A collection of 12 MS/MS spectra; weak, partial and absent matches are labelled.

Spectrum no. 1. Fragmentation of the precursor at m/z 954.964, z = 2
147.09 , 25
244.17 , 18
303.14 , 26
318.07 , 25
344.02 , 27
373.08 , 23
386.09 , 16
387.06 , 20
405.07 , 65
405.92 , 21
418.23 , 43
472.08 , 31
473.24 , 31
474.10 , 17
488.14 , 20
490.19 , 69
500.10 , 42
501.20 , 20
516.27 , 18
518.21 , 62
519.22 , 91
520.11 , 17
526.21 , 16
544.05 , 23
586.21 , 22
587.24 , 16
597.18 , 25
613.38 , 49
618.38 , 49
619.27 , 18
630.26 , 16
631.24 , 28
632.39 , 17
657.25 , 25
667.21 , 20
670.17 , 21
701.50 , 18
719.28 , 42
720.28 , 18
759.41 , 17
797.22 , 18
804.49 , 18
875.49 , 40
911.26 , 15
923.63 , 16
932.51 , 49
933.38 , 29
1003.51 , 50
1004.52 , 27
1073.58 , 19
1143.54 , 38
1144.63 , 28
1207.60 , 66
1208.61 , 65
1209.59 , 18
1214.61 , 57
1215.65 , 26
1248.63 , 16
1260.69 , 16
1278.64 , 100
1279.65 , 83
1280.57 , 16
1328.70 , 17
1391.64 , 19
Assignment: SSDDLLAGM(ox)AGGVTVTN(deam)GVK
Estimated confidence: 0.98
Next best: none
Formula: C78H133N21O32S | Intensity explained: 55% | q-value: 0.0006 | Organism: Homo sapiens
Peaks accounted for:
y1 or a2	147.09
y3	303.14
b4-H2O	387.06
b4	405.07
b4 isotope	405.92
y4	418.23
a5	490.19
b5-H2O	500.10
b5	518.21
y5	519.22
y5 isotope	520.11
y6	618.38
y6 isotope	619.27
b6	631.24
y7	719.28
y7 isotope	720.28
b8	759.41
y9	875.49
y10	932.51
y10 isotope	933.38
y11	1003.51
y11 isotope	1004.52
y13	1207.60
y14	1278.64
y14 isotope	1279.65
y15	1391.64

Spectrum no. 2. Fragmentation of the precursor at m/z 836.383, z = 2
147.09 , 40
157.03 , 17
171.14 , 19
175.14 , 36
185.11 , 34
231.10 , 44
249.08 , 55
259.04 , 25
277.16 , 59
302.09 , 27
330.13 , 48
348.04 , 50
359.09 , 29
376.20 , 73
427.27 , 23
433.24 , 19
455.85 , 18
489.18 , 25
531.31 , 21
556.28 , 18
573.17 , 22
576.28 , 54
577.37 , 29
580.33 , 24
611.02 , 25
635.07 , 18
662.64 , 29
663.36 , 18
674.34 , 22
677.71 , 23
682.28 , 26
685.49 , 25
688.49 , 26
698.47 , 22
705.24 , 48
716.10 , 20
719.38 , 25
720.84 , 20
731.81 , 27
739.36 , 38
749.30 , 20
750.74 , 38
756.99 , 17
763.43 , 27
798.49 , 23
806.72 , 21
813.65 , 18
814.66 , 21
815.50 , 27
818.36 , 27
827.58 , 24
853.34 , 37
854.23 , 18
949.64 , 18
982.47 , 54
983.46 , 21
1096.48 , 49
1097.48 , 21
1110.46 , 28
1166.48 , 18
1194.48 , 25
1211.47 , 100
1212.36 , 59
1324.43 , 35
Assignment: EFALN(deam)NENYSLSNR
Estimated confidence: 0.50
Next best: EFALNN(deam)ENYSLSNR, probability 0.40; EFALNNEN(deam)YSLSNR, probability 0.10
Organism: Homo sapiens
Peaks accounted for (first sequence):
y1-H2O	157.03
y1	175.14
a2	249.08
b2-H2O	259.04
b2	277.16
b3-H2O	330.13
b3	348.04
y3-NH3	359.09
y3	376.20
y7++	427.27
a4	433.24
y4	489.18
y5 or b5	576.28
y12++	698.47
y6	739.36
parent-H2O++	827.58
y7	853.34
y7 isotope	854.23
y8	982.47
y8 isotope	983.46
y9	1096.48
y9 isotope	1097.48
b10-NH3	1166.48
y10-NH3	1194.48
y10	1211.47
y10 isotope	1212.36
y11	1324.43

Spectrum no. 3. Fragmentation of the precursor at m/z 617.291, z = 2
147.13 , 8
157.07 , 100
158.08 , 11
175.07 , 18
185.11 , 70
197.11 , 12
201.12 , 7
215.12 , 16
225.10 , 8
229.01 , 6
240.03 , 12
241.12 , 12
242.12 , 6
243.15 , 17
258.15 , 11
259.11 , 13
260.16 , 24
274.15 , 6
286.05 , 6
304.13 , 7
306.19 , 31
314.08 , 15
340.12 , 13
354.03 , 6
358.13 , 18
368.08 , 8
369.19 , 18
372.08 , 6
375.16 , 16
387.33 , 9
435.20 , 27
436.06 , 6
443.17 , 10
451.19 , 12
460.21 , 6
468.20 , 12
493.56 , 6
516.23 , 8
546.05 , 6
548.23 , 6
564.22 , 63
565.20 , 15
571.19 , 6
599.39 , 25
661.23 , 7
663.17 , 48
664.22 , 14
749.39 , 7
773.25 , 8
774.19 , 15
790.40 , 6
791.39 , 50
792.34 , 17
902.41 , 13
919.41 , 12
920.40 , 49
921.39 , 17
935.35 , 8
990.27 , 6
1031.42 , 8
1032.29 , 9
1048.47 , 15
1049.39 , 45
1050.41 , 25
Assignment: ALEQ(deam)QVEEMR
Estimated confidence: 0.95
Next best: none
Formula: C50H84N14O20S | Intensity explained: 60% | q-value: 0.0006 | Organism: Homo sapiens
Peaks accounted for:
a2	157.07
y1	175.07
b2	185.11
y2	306.19
b3	314.08
y6-H2O++	387.33
y3	435.20
y3 isotope	436.06
b4	443.17
y4	564.22
y4 isotope	565.20
b5	571.19
y5	663.17
y5 isotope	664.22
y6	791.39
y6 isotope	792.34
y7-H2O	902.41
y7	920.40
y7 isotope	921.39
y8-H2O or a9	1031.42
y8	1049.39
y8 isotope	1050.41

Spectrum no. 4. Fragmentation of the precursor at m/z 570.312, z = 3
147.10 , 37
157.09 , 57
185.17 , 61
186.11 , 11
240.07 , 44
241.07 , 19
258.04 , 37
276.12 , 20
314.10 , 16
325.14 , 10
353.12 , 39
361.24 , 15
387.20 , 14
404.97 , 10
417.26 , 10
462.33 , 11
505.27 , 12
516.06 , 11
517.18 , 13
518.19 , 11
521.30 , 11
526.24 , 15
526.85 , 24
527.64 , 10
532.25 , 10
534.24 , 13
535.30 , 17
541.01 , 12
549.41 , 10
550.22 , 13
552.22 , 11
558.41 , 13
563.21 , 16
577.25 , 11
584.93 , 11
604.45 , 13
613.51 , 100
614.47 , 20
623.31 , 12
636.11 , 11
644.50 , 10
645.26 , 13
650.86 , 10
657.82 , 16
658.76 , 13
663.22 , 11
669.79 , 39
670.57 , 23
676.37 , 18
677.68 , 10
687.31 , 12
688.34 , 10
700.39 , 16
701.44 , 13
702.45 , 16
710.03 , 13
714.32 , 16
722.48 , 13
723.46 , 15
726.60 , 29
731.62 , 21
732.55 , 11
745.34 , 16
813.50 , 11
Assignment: EQLLGVQQHLSN(deam)TLK
Estimated confidence: 0.95
Next best: none
Formula: C74H125N21O25 | Intensity explained: 37% | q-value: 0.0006 | Organism: Homo sapiens
Peaks accounted for:
y1	147.10
b2-H2O	240.07
b2	258.04
b3-H2O	353.12
y3	361.24
b9++	517.18
y9++	535.30
y5	563.21
y10++	584.93
y11++	613.51
b6-NH3	623.31
y12++	669.79
y6	676.37
y13++	726.60
y7	813.50

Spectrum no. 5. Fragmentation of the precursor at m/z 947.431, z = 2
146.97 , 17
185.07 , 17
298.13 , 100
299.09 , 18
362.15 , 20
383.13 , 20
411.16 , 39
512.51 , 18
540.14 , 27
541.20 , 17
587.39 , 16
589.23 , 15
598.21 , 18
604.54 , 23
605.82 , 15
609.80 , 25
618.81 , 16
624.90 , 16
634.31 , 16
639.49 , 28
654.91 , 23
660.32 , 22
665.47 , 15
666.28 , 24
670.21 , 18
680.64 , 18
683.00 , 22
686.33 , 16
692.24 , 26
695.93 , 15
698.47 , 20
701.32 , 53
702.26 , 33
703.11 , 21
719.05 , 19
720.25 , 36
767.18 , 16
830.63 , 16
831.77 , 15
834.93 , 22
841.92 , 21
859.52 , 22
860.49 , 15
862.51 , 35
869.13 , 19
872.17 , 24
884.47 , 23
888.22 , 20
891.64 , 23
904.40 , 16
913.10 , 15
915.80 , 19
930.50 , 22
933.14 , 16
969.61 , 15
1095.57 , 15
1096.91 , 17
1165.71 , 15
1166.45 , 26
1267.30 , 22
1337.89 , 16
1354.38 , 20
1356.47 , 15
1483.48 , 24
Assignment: SPLIESTANM(ox)DN(deam)NQSQK
Estimated confidence: 0.75
Next best: SPLIESTAN(deam)M(ox)DNNQSQK, probability 0.10; SPLIESTANM(ox)DNN(deam)QSQK, probability 0.05
Organism: Homo sapiens
Peaks accounted for (first sequence):
y1	146.97
b2	185.07
b3	298.13
y3	362.15
a4	383.13
b4	411.16
b5	540.14
y11++	634.31
y6-H2O	701.32
y6	719.05
y9	1095.57
y10	1166.45
y11	1267.30
y12	1354.38
y13	1483.48

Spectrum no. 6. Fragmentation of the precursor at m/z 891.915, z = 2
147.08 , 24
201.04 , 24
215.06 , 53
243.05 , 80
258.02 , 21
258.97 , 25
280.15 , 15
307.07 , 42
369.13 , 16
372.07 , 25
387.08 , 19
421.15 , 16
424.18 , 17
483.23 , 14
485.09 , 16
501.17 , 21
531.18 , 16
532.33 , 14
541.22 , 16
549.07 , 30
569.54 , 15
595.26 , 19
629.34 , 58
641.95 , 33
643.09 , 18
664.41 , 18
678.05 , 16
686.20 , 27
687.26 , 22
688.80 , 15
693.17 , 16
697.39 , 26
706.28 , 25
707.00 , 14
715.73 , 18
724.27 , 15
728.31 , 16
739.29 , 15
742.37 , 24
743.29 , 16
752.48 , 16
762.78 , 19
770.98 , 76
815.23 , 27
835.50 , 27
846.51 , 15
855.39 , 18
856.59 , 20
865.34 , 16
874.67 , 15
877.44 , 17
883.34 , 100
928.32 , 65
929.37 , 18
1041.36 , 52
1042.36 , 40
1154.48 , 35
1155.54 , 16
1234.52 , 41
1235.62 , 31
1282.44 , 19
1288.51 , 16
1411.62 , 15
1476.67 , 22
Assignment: LEEEQIILEDQNC(cam)K plus a sodium ion in place of a proton (+21.982 Da), site not determined
Estimated confidence: 0.90
Next best: none
Organism: Homo sapiens
Peaks accounted for:
y1	147.08
a2	215.06
b2	243.05
y2	307.07
b3	372.07
y3	421.15
b4-H2O	483.23
b4	501.17
y4-H2O	531.18
y4	549.07
b5	629.34
y10++	641.95
y5	686.20
y11-H2O++	697.39
y11++	706.28
b6-H2O	724.27
b6	742.37
y12++	770.98
y6	815.23
y13++	835.50
b7	855.39
y7	928.32
y7 isotope	929.37
y8	1041.36
y8 isotope	1042.36
y9	1154.48
y9 isotope	1155.54
b10	1234.52
b10 isotope	1235.62
y10	1282.44
y11	1411.62
b12	1476.67

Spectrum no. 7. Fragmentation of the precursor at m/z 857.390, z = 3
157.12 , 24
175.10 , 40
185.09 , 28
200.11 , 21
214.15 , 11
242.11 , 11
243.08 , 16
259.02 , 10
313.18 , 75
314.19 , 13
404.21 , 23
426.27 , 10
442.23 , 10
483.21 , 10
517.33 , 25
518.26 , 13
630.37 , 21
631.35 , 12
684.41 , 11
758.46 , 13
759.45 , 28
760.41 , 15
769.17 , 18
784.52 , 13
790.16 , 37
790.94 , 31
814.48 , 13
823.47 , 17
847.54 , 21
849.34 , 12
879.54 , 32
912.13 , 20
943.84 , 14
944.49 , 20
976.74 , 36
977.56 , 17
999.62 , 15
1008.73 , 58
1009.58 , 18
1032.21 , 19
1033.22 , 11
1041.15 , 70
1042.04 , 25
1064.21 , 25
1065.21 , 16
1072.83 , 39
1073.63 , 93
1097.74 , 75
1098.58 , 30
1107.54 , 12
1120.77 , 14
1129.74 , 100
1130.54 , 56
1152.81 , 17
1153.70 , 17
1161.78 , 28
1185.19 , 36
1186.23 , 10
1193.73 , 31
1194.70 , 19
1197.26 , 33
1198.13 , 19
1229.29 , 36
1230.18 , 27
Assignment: IAQLEEELEEEQSNM(ox)ELLNDR plus a sodium ion in place of a proton (+21.982 Da), site not determined
Estimated confidence: 0.90
Next best: none
Organism: Homo sapiens
Peaks accounted for:
a2 or y1-H2O	157.12
y1	175.10
b2	185.09
b3	313.18
y3	404.21
b4	426.27
y4	517.33
y5	630.37
b6	684.41
y12++	758.46
y6	759.45
y6 isotope	760.41
y14++	879.54
y15++	943.84
y16++	1008.73
y17++	1072.83
y9	1107.54
y18++	1129.74
y19++	1193.73
y20++	1229.29

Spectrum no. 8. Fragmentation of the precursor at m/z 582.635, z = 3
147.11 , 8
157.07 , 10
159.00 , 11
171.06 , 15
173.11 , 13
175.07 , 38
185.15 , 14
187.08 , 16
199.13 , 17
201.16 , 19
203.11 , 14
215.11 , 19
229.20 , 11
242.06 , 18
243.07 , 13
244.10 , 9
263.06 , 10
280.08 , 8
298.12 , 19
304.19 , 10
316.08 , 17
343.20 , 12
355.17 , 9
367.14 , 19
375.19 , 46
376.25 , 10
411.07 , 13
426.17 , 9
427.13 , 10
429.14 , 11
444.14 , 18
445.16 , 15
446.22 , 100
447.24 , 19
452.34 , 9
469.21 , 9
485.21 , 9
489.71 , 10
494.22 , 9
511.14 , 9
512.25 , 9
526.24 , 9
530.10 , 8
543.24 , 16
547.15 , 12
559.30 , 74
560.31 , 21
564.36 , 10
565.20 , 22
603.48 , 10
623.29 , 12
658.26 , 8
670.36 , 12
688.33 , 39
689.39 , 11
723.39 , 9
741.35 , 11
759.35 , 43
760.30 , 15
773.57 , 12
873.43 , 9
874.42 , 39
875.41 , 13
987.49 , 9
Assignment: TTLQVDTLN(deam)AELAAER
Estimated confidence: 0.95
Next best: none
Formula: C73H124N20O29 | Intensity explained: 58% | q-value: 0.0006 | Organism: Homo sapiens
Peaks accounted for:
y1-H2O	157.07
y1	175.07
b2	203.11
b3-H2O	298.12
y2	304.19
b3	316.08
y3	375.19
y3 isotope	376.25
b4-H2O	426.17
b4	444.14
y4	446.22
y4 isotope	447.24
b9-H2O++ or y9-H2O++	485.21
y9++ or b9++	494.22
b5-NH3	526.24
b5	543.24
y5	559.30
y5 isotope	560.31
b6	658.26
y6-H2O	670.36
y6	688.33
y6 isotope	689.39
b7-H2O or y7-H2O	741.35
y7 or b7	759.35
y8	874.42
y8 isotope	875.41
y9 or b9	987.49

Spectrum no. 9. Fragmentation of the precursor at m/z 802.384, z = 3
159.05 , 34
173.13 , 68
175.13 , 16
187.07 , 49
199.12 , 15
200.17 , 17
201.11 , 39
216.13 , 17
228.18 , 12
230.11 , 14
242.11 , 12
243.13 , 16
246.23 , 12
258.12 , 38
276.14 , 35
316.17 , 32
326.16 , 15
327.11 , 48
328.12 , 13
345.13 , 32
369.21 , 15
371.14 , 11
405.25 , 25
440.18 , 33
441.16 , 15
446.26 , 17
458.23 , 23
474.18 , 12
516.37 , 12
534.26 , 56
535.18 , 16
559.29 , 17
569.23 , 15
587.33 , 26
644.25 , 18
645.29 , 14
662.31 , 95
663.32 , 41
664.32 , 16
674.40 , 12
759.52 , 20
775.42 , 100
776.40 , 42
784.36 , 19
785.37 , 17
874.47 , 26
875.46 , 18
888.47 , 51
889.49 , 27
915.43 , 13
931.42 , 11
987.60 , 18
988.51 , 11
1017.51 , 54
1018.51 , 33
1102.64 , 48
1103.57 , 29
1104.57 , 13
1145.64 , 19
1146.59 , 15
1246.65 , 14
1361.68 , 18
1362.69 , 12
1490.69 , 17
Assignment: DAASLESQLQ(deam)DTQELLQEETR
Estimated confidence: 0.65
Next best: DAASLESQLQDTQ(deam)ELLQEETR, probability 0.20; DAASLESQLQDTQELLQEETR selected as M+1, probability 0.10
Organism: Homo sapiens
Peaks accounted for (first sequence):
a2	159.05
y1	175.13
b2	187.07
a3	230.11
b3	258.12
y2	276.14
b4-H2O	327.11
b4	345.13
y3	405.25
b5-H2O	440.18
b5	458.23
y4	534.26
y4 isotope	535.18
a6	559.29
b6-H2O	569.23
b6	587.33
y5-H2O	644.25
y5	662.31
y5 isotope	663.32
b7	674.40
b14++	759.52
y6	775.42
y6 isotope	776.40
b8-H2O	784.36
y7	888.47
y7 isotope	889.49
b9	915.43
y8	1017.51
y8 isotope	1018.51
y9 or y20++	1145.64
y10	1246.65
y11	1361.68
y11 isotope	1362.69
y12	1490.69

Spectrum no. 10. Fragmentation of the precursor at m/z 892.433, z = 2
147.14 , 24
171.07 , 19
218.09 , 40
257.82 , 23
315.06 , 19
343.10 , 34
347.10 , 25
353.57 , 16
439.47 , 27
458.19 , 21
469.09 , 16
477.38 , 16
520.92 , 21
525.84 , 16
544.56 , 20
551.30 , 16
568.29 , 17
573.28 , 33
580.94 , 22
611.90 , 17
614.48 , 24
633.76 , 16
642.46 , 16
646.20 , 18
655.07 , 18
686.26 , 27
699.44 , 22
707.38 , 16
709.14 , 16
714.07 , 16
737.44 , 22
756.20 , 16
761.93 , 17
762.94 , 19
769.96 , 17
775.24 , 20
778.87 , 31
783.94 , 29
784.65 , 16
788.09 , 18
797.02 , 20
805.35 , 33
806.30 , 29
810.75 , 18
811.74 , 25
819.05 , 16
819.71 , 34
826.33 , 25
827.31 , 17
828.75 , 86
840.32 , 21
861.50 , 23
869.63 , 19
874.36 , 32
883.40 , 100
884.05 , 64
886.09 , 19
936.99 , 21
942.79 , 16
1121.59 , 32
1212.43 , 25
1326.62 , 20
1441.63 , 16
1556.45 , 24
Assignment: KVDDDLGTIESLEEAK + a sodium ion in place of a proton (+21.982 Da) (site open)
Estimated confidence: 0.90
Next best: none
Organism: Homo sapiens
Peaks accounted for:
y1	147.14
y2	218.09
a3	315.06
b3	343.10
y3	347.10
b4	458.19
b5	573.28
b6	686.26
y14-H2O++	769.96
y14++	778.87
b14++	783.94
b8-H2O	826.33
y15++	828.75
parent-H2O++	883.40
y12	1326.62
y13	1441.63

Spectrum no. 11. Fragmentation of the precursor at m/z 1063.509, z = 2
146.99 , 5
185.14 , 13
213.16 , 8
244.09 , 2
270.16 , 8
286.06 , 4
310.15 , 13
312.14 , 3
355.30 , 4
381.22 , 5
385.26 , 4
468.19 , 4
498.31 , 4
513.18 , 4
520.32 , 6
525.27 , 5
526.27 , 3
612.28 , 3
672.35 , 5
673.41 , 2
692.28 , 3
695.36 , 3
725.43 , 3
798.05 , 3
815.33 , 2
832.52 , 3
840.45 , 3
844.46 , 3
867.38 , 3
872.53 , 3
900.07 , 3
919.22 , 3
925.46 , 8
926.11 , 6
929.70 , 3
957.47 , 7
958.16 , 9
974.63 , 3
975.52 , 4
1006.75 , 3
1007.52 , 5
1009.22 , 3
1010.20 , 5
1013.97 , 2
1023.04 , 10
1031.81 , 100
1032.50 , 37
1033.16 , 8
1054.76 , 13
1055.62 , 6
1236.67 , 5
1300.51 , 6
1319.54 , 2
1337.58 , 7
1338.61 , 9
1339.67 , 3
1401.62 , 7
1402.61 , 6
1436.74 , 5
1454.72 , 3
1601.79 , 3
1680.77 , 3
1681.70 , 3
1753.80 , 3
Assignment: IVGLDQVTGM(ox)TETAFGSAYK, carrying a sodium ion in place of a proton (+21.982 Da) at an undetermined site
Estimated confidence: 0.90
Next best: none
Organism: Homo sapiens
Peaks accounted for:
y1	146.99
a2	185.14
b2	213.16
b3	270.16
y2	310.15
a4	355.30
y3	381.22
y4	468.19
b5	498.31
y5	525.27
y6	672.35
y6 isotope	673.41
b7	725.43
y8	844.46
y16++	872.53
y18++	957.47
parent-H2O++	1054.76
y12	1300.51
y13	1401.62
y13 isotope	1402.61
b14-H2O	1436.74
b14	1454.72
b15	1601.79

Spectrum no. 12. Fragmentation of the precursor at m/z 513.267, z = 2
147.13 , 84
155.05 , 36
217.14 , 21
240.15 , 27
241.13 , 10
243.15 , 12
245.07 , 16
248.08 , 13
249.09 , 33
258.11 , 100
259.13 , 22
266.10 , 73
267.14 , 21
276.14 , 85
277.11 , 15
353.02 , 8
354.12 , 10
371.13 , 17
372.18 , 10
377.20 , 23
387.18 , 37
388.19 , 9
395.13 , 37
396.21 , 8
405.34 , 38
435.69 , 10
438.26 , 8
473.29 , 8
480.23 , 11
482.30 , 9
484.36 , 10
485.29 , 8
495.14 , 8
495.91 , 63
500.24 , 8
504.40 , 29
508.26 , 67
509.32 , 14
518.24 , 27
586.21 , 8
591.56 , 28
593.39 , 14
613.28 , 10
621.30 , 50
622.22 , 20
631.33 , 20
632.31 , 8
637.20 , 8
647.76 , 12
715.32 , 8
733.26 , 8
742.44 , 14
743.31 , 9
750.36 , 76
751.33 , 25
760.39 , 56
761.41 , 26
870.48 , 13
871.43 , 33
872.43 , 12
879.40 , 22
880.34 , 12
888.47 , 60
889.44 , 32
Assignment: HQQ(deam)LLEEK
Estimated confidence: 0.99
Next best: none
Formula: C44H72N12O16 | Intensity explained: 59% | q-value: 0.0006 | Organism: Homo sapiens
Peaks accounted for:
y1	147.13
b2-H2O	248.08
b2-NH3	249.09
b2	266.10
y2	276.14
b3-H2O	377.20
b3	395.13
b3 isotope	396.21
y3	405.34
y4-H2O	500.24
parent-H2O++	504.40
b4	508.26
b4 isotope	509.32
y4	518.24
b5	621.30
b5 isotope	622.22
y5	631.33
y5 isotope	632.31
b6	750.36
b6 isotope	751.33
y6	760.39
y6 isotope	761.41
y7-H2O	870.48
b7	879.40
b7 isotope	880.34
y7	888.47
y7 isotope	889.44

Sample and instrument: The origin of the sample is Homo sapiens. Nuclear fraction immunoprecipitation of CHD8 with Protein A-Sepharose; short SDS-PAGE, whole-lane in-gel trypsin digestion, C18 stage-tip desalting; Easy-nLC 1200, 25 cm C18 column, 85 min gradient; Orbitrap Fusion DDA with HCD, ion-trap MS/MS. Conditions of this sample: strain: iPSC-derived neural progenitor line GM8330-8; material: nuclear fraction; treatment: CHD8 immunoprecipitation (antibody NB100-60417, N-terminal); extract: co-immunoprecipitate, in-gel trypsin digest. The protease used was trypsin. Setup: Orbitrap Fusion, HCD. Fragment masses are of low resolution, good to about 0.5 m/z.